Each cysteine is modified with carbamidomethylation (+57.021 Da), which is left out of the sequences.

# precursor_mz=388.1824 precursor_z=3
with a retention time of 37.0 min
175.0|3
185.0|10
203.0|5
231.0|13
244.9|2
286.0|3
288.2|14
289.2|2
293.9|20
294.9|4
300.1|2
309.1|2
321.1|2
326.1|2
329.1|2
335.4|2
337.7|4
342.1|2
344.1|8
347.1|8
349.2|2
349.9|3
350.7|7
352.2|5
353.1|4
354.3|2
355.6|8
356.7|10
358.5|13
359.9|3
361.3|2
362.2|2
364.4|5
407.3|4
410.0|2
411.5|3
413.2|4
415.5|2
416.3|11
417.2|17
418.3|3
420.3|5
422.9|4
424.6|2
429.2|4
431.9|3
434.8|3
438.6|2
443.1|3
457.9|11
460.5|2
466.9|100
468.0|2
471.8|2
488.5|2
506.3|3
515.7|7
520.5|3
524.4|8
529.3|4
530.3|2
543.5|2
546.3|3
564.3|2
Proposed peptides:
1. DDTREEELR - 99%
Chemical formula: C45H75N15O21 | Precursor mass error: -0.7 ppm | Intensity explained: 43% | Cleavages seen: 6 of 8 | Species: Schizosaccharomyces pombe | Measured neutral mass: 1161.525 Da
Fragment ions: y1 175.0 | b2 231.0 | y2 288.2 | y6 2+ 416.3 | y3 417.2 | y3 iso1 418.3 | y7-H2O 2+ 457.9 | y7 2+ 466.9 | y4 546.3

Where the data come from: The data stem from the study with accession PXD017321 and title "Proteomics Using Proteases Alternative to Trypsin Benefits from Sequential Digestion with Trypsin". Sampled organism(s): Schizosaccharomyces pombe OY26. Sample conditions: strain: oy26; material: whole cell lysate; extract: in-gel digest with AspN. Proteins were subjected to digestion with Asp-N. Spectra from LTQ Orbitrap Elite, fragmentation method CID. MS2 resolution: low (0.5 m/z tolerance).